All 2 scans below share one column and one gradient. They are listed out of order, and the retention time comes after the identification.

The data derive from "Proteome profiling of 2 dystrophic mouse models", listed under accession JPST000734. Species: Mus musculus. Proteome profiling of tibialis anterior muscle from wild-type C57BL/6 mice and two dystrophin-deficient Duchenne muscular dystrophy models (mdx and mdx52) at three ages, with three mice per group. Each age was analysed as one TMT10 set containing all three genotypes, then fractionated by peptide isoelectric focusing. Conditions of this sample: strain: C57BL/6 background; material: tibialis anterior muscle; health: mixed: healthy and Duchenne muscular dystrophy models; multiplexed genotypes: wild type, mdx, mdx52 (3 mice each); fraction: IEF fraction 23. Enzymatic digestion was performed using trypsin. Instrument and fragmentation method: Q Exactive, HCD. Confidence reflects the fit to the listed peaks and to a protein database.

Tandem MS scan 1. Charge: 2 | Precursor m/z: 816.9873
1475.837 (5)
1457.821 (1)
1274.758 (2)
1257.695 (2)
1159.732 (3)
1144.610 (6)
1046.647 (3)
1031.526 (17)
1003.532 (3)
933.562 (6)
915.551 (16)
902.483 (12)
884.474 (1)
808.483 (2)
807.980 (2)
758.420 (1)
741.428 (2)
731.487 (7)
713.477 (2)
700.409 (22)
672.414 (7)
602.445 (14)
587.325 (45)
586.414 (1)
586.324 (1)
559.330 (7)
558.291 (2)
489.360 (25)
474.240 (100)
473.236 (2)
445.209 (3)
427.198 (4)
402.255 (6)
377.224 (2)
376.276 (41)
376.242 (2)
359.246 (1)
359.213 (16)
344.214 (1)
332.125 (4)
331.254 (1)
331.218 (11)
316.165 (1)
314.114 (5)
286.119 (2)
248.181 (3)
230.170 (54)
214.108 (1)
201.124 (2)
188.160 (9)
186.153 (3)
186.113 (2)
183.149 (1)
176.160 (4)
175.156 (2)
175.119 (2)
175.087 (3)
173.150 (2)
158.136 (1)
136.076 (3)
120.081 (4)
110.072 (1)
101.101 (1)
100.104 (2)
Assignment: (+229.16)-EDLIW(+15.99)EILK(+229.16)
Reliability: fairly confident, 90%
Other candidates: -
Peaks accounted for: 230.170 -> whole tag | 314.114 -> internal W(+15.99)E-H2O | 316.165 -> internal IW(+15.99) | 331.218 -> a1 | 332.125 -> internal W(+15.99)E | 359.213 -> b1 | 359.246 -> y1-NH3 | 376.276 -> y1 | 427.198 -> internal IW(+15.99)E-H2O | 445.209 -> internal IW(+15.99)E | 474.240 -> b2 | 489.360 -> y2 | 558.291 -> internal LIW(+15.99)E | 559.330 -> a3 | 587.325 -> b3 | 602.445 -> y3 | 672.414 -> a4 | 700.409 -> b4 | 713.477 -> y4-H2O | 731.487 -> y4 | 807.980 -> p-H2O++ | 808.483 -> p-H2O++ iso1 | 884.474 -> b5-H2O | 902.483 -> b5 | 915.551 -> y5-H2O | 933.562 -> y5 | 1003.532 -> a6 | 1031.526 -> b6 | 1046.647 -> y6 | 1144.610 -> b7 | 1159.732 -> y7 | 1257.695 -> b8 | 1274.758 -> y8
Recorded at 58.8 min

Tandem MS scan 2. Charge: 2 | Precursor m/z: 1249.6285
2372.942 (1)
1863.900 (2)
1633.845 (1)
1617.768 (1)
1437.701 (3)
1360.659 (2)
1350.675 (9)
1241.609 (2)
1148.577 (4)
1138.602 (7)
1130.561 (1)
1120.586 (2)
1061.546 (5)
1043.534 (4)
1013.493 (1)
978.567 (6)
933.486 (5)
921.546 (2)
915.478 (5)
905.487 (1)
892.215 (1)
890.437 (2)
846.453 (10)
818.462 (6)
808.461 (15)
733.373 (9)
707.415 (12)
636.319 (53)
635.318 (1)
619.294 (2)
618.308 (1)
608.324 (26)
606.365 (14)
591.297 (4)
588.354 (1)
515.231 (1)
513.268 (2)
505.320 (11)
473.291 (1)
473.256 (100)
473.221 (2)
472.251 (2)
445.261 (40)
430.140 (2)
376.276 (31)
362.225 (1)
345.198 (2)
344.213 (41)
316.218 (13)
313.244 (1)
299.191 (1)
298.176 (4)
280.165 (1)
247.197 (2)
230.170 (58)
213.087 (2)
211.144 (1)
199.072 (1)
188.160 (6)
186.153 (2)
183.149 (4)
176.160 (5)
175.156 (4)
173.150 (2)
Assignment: (+229.16)-NEYPLSQSPN(+0.98)C(+57.02)GITTTEK(+229.16)
Reliability: confident, 98%
Other candidates: -
Peaks accounted for: 183.149 -> internal PL-CO | 211.144 -> internal PL | 213.087 -> internal PN(+0.98) | 230.170 -> whole tag | 280.165 -> internal PLS-H2O | 298.176 -> internal PLS | 316.218 -> a1 | 344.213 -> b1 | 376.276 -> y1 | 430.140 -> internal PN(+0.98)C(+57.02)G | 445.261 -> a2 | 473.256 -> b2 | 505.320 -> y2 | 513.268 -> internal PLSQS | 588.354 -> y3-H2O | 606.365 -> y3 | 608.324 -> a3 | 618.308 -> b3-H2O | 619.294 -> b3-NH3 | 636.319 -> b3 | 707.415 -> y4 | 733.373 -> b4 | 808.461 -> y5 | 818.462 -> a5 | 846.453 -> b5 | 915.478 -> b6-H2O | 921.546 -> y6 | 933.486 -> b6 | 978.567 -> y7 | 1043.534 -> b7-H2O | 1061.546 -> b7 | 1120.586 -> y8-H2O | 1130.561 -> b8-H2O | 1138.602 -> y8 | 1148.577 -> b8 | 1350.675 -> y10 | 1360.659 -> b10 | 1437.701 -> y11
Recorded at 41.9 min